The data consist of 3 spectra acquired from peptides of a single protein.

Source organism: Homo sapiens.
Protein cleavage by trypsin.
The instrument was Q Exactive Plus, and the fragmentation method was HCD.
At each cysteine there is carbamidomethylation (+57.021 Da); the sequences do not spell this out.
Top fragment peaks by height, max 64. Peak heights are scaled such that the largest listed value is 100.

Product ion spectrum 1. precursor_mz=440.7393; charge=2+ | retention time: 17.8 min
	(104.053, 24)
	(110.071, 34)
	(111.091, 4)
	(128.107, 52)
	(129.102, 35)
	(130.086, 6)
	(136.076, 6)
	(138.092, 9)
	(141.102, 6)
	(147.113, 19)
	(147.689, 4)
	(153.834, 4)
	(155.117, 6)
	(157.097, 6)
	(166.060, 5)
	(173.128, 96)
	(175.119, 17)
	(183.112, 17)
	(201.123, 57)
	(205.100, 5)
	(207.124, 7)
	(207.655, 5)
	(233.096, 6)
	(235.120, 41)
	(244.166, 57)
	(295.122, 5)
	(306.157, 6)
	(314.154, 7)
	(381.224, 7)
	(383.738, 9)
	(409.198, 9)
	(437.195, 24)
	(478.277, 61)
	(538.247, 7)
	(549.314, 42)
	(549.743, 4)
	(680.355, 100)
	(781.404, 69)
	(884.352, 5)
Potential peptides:
1) VTMAPHPK (firm, 99%)
Fragment assignments:
- immonium M, 104.053
- immonium H, 110.071
- y1-H2O, 129.102
- y1-NH3, 130.086
- y1, 147.113
- a2, 173.128
- b2-H2O, 183.112
- b2, 201.123
- int TM-CO, 205.100
- int PH-CO, 207.124
- int TM, 233.096
- int PH, 235.120
- y2, 244.166
- int APH, 306.157
- b3-H2O, 314.154
- y3, 381.224
- int MAPH, 437.195
- y4, 478.277
- y5, 549.314
- y6, 680.355
- y7, 781.404

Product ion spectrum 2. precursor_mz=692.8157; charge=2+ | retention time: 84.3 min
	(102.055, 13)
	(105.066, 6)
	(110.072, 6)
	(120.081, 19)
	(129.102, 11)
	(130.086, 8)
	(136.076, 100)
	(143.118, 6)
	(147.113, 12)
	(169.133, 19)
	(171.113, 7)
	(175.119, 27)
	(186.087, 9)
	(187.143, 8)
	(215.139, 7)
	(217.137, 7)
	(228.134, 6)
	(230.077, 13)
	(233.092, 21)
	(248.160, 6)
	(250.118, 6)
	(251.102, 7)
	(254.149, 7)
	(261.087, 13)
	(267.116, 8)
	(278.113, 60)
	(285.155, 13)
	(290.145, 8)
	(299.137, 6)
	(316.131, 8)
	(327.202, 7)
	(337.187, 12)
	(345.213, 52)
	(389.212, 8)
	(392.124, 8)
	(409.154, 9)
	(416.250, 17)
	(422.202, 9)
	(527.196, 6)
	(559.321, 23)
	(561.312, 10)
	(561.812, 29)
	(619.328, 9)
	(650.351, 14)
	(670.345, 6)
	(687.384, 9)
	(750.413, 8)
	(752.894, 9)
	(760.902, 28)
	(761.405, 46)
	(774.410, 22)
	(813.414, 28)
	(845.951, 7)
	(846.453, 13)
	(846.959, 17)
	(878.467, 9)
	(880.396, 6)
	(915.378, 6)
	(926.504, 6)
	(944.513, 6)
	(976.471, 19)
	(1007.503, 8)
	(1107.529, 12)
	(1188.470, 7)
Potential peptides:
1) YNMYYSFAPTK (firm, 99%)
Fragment assignments:
- immonium F, 120.081
- y1-H2O, 129.102
- y1-NH3, 130.086
- immonium Y, 136.076
- y1, 147.113
- int YS-H2O, 233.092
- y2, 248.160
- a2, 250.118
- int YS, 251.102
- b2-NH3, 261.087
- b2, 278.113
- y3-H2O, 327.202
- y3, 345.213
- b3-NH3, 392.124
- b3, 409.154
- y4, 416.250
- y6, 650.351
- y7, 813.414
- y8, 976.471

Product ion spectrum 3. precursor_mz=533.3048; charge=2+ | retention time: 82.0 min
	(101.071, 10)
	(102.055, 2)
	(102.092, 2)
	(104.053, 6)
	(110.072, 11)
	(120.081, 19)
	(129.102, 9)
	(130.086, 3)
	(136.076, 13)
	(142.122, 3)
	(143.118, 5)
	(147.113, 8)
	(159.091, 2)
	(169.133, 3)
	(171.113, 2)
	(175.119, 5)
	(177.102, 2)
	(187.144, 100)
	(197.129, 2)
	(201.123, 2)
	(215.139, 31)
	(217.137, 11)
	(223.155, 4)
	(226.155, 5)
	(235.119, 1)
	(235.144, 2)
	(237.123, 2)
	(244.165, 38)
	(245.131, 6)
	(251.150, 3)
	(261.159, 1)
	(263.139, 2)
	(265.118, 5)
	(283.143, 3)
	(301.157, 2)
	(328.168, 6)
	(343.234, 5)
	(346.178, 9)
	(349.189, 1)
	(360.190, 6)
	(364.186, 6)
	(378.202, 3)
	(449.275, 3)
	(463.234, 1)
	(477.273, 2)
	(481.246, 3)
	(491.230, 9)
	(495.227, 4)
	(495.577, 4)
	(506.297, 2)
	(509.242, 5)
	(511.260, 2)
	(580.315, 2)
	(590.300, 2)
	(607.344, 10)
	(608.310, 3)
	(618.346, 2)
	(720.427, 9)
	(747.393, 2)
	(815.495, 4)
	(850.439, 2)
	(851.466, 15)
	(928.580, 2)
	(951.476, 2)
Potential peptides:
1) TLMITYVPK (firm, 99%)
Fragment assignments:
- immonium M, 104.053
- y1-H2O, 129.102
- y1-NH3, 130.086
- immonium Y, 136.076
- y1, 147.113
- a2, 187.144
- b2-H2O, 197.129
- b2, 215.139
- int LM-CO, 217.137
- y2-H2O, 226.155
- int YV-CO, 235.144
- int TY-CO, 237.123
- y2, 244.165
- int LM, 245.131
- int YV, 263.139
- int TY, 265.118
- b3-H2O, 328.168
- y3, 343.234
- b3, 346.178
- int YVP, 360.190
- int TYV, 364.186
- int ITY, 378.202
- int ITYV, 477.273
- y4, 506.297
- int MITY, 509.242
- y5, 607.344
- y6, 720.427
- y7, 851.466

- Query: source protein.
  Osmosensitive cation channel TMEM63C (TMEM63C, Q9P1W3).

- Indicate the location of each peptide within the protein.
  TLMITYVPK (221-229), VTMAPHPK (385-392), YNMYYSFAPTK (637-647).

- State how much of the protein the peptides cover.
  Sequence coverage is 3% (28 of 806 residues).